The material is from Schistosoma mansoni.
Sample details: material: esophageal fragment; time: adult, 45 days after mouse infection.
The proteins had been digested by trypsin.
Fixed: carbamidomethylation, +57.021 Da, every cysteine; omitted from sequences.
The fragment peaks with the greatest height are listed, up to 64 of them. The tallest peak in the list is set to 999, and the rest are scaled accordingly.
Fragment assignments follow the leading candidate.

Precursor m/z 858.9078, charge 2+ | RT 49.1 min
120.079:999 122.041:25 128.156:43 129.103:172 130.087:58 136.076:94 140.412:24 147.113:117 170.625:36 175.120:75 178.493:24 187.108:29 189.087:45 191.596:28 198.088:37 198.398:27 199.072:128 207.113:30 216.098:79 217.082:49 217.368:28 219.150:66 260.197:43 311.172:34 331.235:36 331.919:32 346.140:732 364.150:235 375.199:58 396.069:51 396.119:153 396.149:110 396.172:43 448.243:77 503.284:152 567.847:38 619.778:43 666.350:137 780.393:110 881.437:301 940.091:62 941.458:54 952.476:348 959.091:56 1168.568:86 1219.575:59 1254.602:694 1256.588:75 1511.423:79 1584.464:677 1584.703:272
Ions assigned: 120.079 immonium F, 129.103 y1-H2O, 130.087 y1-NH3, 136.076 immonium Y, 147.113 y1, 187.108 int(VS), 189.087 a2, 198.088 int(SQ-H2O), 199.072 b2-H2O, 216.098 int(SQ), 217.082 b2, 260.197 y2, 331.235 y3, 346.140 b3-H2O, 364.150 b3, 503.284 y5, 666.350 y6, 780.393 y7, 881.437 y8, 952.476 y9, 1254.602 y12
Likeliest peptide: DTFVSSQATNYGN(+0.98)ALK
Estimated probability: 0.95
Modifications: deamidation on N13; Molecular formula: C74H113N19O28; Precursor mass error: +0.5 ppm; Intensity explained: 65%; Bonds covered: 11 of 15; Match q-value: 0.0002; Protein: Reticulocalbin-3 (A0A3Q0KPD3); Species: Schistosoma mansoni